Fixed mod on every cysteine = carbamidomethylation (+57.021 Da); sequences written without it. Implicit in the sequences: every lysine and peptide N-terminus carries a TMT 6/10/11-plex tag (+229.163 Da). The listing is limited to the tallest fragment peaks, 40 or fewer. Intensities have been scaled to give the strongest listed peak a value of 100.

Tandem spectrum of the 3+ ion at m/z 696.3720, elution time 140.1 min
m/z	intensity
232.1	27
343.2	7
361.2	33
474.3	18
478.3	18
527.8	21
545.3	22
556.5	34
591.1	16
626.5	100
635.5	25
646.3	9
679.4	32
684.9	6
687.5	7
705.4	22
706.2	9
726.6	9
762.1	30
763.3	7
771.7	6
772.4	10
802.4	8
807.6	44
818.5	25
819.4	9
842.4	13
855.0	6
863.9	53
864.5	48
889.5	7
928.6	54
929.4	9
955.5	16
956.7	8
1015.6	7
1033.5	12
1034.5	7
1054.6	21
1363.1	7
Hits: {"GEETPVIVGSALCALEGR": "confident"}
Molecular formula: C86[13C]4H152N23[15N]O30S
Intensity explained: 80%
Backbone bonds with an ion: 11 of 17
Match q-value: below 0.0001
Protein: Elongation factor Tu, mitochondrial (TUFM, P49411)
Taxon: Homo sapiens
Identified fragments: y2 at 232.1; y3-18 at 343.2; y3 at 361.2; y4 at 474.3; b7^2 at 478.3; b8^2 at 527.8; y5 or b3 at 545.3; b9^2 at 556.5; b10-18^2 at 591.1; b11-18^2 at 626.5; b11^2 at 635.5; b4 at 646.3; y6 at 705.4; y6+i at 706.2; y15^2 or b13^2 at 772.4; b14^2 at 807.6; y7 at 818.5; y7+i at 819.4; b6 at 842.4; b15-18^2 at 855.0; b15^2 at 863.9; y8 at 889.5; b16^2 at 928.6; b7 at 955.5; b7+i at 956.7; y10-18 at 1015.6; y10 at 1033.5; y10+i at 1034.5; b8 at 1054.6

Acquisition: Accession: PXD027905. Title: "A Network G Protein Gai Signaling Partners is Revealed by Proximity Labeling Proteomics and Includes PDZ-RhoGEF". The sample under study is from Homo sapiens. Protease for the digest: trypsin. The peptide ions were fragmented by CID; the mass spectrometer was Orbitrap Fusion. Fragment m/z values are accurate only to about 0.5.